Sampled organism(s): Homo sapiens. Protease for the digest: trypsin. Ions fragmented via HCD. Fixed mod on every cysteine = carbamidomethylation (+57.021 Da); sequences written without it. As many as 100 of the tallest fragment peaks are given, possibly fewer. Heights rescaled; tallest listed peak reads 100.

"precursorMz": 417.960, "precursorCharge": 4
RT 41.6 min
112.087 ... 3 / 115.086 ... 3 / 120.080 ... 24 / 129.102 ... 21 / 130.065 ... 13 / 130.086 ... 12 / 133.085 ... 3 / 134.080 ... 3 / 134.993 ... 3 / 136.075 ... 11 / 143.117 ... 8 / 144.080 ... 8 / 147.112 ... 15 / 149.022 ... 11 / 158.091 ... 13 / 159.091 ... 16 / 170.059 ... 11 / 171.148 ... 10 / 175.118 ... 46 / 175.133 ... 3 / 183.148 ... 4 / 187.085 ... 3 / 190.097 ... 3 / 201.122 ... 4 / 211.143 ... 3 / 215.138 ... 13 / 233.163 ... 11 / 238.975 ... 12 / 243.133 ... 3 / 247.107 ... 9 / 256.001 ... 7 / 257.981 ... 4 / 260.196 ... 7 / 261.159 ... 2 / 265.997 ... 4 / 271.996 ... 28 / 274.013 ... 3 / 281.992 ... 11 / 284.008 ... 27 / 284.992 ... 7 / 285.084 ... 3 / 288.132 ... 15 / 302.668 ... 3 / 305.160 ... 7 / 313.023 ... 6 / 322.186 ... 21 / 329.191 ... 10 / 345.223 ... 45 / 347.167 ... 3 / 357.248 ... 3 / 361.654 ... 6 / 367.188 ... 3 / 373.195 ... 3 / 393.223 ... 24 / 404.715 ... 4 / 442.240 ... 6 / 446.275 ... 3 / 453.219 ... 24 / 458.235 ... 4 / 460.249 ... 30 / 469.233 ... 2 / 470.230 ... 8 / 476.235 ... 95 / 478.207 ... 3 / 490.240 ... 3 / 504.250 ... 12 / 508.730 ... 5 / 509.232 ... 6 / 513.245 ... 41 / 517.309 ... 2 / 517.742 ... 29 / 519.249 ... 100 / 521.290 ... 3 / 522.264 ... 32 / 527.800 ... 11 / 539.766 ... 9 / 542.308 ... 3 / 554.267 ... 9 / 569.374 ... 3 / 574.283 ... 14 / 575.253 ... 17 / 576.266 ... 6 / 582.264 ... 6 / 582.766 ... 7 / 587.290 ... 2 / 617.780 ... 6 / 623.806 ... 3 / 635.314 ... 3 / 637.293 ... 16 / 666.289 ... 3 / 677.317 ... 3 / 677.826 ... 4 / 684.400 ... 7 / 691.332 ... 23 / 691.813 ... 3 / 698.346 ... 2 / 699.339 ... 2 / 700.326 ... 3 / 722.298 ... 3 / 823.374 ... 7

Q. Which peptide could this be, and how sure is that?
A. LEYRQRWDEAFR (0.99)

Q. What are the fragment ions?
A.
m/z 175.118: y1
m/z 322.186: y2
m/z 393.223: y3
m/z 522.264: y4
m/z 637.293: y5
m/z 823.374: y6
m/z 490.240: y7(2+)
m/z 554.267: y8(2+)
m/z 476.235: y10(3+)
m/z 519.249: y11(3+)
m/z 243.133: b2
m/z 574.283: b8(2+)
m/z 158.091: y1-NH3
m/z 305.160: y2-NH3
m/z 504.250: y4-H2O
m/z 623.806: y9-NH3(2+)
m/z 215.138: a2
m/z 112.087: imm(R-NH3)
m/z 120.080: imm(F)
m/z 136.075: imm(Y)
m/z 159.091: imm(W)